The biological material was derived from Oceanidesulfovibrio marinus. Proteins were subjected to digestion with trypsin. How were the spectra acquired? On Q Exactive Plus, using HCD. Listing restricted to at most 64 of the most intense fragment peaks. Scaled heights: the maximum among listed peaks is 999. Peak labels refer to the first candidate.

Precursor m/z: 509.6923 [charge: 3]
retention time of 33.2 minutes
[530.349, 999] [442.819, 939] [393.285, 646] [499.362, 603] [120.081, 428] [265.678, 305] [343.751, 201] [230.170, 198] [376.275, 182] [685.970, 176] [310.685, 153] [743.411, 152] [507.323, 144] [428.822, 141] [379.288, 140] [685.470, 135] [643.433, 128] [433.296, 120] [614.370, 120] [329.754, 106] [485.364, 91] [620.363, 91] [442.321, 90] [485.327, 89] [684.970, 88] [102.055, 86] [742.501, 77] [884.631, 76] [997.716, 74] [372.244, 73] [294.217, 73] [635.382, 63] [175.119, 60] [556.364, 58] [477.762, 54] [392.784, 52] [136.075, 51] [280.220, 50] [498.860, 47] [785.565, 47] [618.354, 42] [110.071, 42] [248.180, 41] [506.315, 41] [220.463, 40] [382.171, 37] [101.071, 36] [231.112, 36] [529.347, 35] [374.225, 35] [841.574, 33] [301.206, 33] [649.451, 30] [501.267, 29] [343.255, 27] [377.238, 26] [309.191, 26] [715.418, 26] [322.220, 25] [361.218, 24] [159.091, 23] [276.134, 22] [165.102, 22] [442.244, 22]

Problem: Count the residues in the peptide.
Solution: 8 residues.

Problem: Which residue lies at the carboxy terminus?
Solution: Lysine (K)

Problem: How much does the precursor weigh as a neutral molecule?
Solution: Computed: 1526.055 Da. Method: (m/z − 1.00728) × 3.

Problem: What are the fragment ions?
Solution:
376.275,y1 +K(+229.16)
433.296,y2 +G
530.349,y3 +P
265.678,y3^2
643.433,y4 +I
322.220,y4^2
742.501,y5 +V
841.574,y6 +V
294.217,b1^2 +(+229.16)-K(+229.16)
343.751,b2^2 +V
785.565,b3 +V
393.285,b3^2
884.631,b4 +V
442.819,b4^2
997.716,b5 +I
499.362,b5^2
230.170,intact tag

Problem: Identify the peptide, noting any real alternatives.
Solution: (+229.16)-K(+229.16)VVVIPGK(+229.16), probability 99%

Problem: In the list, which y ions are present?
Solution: y1, y2, y3, y4, y5 and y6.

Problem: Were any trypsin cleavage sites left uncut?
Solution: Missed cleavage count: 1; located after K1.

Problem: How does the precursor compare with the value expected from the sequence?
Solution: The mass error is +1.5 ppm, as the calculated m/z is 509.6915.

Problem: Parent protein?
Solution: Leucine--tRNA ligase (leuS, A0ABX6NDF9), residues 822 to 829.